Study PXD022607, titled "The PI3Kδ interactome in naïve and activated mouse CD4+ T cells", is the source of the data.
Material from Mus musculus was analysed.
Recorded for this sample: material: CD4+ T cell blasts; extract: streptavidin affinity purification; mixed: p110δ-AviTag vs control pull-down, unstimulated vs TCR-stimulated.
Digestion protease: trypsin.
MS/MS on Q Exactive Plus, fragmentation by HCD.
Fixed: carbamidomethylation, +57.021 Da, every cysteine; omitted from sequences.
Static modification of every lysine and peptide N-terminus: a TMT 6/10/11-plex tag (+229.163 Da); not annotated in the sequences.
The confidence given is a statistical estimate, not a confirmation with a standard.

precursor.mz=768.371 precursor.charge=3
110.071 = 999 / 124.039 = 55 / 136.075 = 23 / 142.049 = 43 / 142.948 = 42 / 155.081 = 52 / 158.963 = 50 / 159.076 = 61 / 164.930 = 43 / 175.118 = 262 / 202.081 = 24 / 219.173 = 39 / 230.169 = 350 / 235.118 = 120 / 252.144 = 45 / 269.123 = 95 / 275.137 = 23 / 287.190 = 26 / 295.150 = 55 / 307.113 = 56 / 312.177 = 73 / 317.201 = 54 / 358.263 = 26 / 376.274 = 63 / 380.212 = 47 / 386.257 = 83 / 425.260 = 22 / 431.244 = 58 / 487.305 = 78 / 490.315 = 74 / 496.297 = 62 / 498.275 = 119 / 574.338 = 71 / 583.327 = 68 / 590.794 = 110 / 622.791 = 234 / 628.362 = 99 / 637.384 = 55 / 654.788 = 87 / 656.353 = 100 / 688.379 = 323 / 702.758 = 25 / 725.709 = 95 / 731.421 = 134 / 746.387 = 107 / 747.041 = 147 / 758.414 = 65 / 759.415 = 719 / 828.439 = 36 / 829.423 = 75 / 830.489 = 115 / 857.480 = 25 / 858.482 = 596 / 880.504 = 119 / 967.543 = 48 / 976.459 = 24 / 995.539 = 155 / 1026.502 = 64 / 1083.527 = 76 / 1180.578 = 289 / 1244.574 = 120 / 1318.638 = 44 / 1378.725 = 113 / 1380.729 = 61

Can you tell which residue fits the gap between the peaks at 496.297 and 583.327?
Peak-to-peak difference 87.030; matches serine (S), residue mass 87.032.

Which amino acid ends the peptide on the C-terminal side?
Arginine, written R.

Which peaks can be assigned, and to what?
* 110.071 = imm. H
* 136.075 = imm. Y
* 155.081 = int. PG
* 159.076 = int. SA
* 175.118 = y1
* 202.081 = int. SN
* 230.169 = cleaved tag
* 235.118 = int. HP
* 269.123 = int. PGN
* 287.190 = b1
* 295.150 = y2-NH3
* 312.177 = y2
* 358.263 = a2
* 386.257 = b2
* 425.260 = y3
* 487.305 = b3
* 496.297 = y4
* 498.275 = b8++
* 574.338 = b4
* 583.327 = y5
* 622.791 = y11-CH4SO++
* 654.788 = y11++
* 688.379 = b5
* 731.421 = a6
* 746.387 = y6
* 747.041 = parent-CH4SO+++
* 759.415 = b6
* 829.423 = y7-CH4SO
* 830.489 = a7
* 858.482 = b7
* 967.543 = a8
* 976.459 = y8-CH4SO
* 995.539 = b8
* 1244.574 = y11-CH4SO

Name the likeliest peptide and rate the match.
GVTSNAVHPGNM(ox)M(ox)YSAIHR
Assignment confidence: probable
Alternatives: none close

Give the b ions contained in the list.
b1, b2, b3, b4, b5, b6, b7 and b8.

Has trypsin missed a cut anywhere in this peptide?
None were missed.

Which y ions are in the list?
y1, y2, y3, y4, y5, y6 and y11.